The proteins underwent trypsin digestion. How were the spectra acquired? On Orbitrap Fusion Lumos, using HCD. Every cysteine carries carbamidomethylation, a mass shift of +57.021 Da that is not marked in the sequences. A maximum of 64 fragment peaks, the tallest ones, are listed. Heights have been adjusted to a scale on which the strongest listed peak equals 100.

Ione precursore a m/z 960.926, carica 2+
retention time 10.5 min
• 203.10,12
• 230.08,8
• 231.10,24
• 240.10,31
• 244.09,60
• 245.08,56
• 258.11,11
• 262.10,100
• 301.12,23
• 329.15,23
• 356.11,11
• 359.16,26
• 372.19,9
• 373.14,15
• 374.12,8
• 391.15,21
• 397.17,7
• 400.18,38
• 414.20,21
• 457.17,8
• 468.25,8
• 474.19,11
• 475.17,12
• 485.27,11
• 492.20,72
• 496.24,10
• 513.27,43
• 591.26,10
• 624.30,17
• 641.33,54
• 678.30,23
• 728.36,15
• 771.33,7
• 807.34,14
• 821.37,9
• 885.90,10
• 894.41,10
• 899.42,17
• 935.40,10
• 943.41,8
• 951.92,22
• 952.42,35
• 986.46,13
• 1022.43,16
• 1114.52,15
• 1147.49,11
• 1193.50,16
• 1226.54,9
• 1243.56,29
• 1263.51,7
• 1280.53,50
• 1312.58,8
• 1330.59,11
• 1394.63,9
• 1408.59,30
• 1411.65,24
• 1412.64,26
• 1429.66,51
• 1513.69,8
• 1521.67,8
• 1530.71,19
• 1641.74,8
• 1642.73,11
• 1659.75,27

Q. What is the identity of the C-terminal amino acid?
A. Aspartate, D.

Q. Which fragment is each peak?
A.
int TE-CO 203.10
int DN 230.08
int TE 231.10
int QE-H2O 240.10
y2-H2O 244.09
y2-NH3 245.08
int QE 258.11
y2 262.10
int DNA 301.12
b3 329.15
int TEQ 359.16
a4 372.19
y3-H2O 373.14
y3-NH3 374.12
y3 391.15
b4 400.18
int DNAL 414.20
y4-H2O 474.19
y4-NH3 475.17
a5 485.27
y4 492.20
b5-NH3 496.24
b5 513.27
y5 591.26
b6-NH3 624.30
b6 641.33
y6 678.30
b7 728.36
y7 807.34
b9 899.42
y8 935.40
precursor-H2O++ 951.92
precursor-NH3++ 952.42
b10 986.46
y9 1022.43
b11 1114.52
y11 1193.50
b12-NH3 1226.54
b12 1243.56
y12-NH3 1263.51
y12 1280.53
b13-H2O 1312.58
b13 1330.59
y13 1408.59
b14-H2O 1411.65
b14-NH3 1412.64
b14 1429.66
b15-NH3 1513.69
y14 1521.67
b15 1530.71
b16-H2O 1641.74
b16-NH3 1642.73
b16 1659.75

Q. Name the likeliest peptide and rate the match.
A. VDNALQSGNSQESVTEQD
ID confidence: 99%